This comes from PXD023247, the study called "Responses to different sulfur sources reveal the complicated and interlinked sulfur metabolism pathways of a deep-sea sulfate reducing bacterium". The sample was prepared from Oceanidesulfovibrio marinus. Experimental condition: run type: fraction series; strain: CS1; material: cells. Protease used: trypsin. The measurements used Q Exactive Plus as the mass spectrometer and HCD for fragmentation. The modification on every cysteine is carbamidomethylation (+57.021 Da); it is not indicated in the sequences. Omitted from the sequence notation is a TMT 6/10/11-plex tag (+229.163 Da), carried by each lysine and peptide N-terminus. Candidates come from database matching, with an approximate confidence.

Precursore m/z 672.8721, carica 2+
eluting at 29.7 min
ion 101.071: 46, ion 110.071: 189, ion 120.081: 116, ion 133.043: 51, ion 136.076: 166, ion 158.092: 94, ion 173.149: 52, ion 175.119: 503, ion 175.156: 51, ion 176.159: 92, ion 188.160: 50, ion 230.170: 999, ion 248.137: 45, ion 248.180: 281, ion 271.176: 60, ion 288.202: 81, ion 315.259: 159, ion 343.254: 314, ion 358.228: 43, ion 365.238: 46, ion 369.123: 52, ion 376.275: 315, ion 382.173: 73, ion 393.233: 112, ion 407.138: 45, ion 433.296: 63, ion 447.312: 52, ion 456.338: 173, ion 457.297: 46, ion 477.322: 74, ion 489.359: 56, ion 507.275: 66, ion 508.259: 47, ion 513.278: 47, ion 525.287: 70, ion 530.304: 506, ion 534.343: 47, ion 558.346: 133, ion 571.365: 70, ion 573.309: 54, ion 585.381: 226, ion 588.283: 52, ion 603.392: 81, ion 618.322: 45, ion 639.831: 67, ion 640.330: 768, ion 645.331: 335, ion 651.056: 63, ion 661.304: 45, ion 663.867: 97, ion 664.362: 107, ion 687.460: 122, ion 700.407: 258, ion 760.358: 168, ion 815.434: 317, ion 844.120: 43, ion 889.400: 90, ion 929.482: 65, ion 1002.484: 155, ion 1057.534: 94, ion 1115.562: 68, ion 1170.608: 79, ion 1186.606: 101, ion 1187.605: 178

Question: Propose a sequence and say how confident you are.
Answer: LLEN(deam)DNQLR
Reliability: 99%
Close rivals: none in contention

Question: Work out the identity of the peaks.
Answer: 175.119 (y(1)), 288.202 (y(2)), 530.304 (y(4)), 645.331 (y(5)), 760.358 (y(6)), 889.400 (y(7)), 1002.484 (y(8)), 343.254 (b(1)), 456.338 (b(2)), 585.381 (b(3)), 700.407 (b(4)), 815.434 (b(5)), 929.482 (b(6)), 1057.534 (b(7)), 1170.608 (b(8)), 158.092 (y(1)-NH3), 271.176 (y(2)-NH3), 513.278 (y(4)-NH3), 315.259 (a(1)), 663.867 (precursor-H2O++), 664.362 (precursor-NH3++), 101.071 (immonium Q), 230.170 (tag ion)

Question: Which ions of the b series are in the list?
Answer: b1, b2, b3, b4, b5, b6, b7 and b8.

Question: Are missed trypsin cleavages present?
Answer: Count: 0.

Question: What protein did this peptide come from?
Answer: S41 family peptidase (E8L03_06145, A0ABX6NFZ7), residues 395 to 403.

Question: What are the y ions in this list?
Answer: y1, y2, y4, y5, y6, y7 and y8.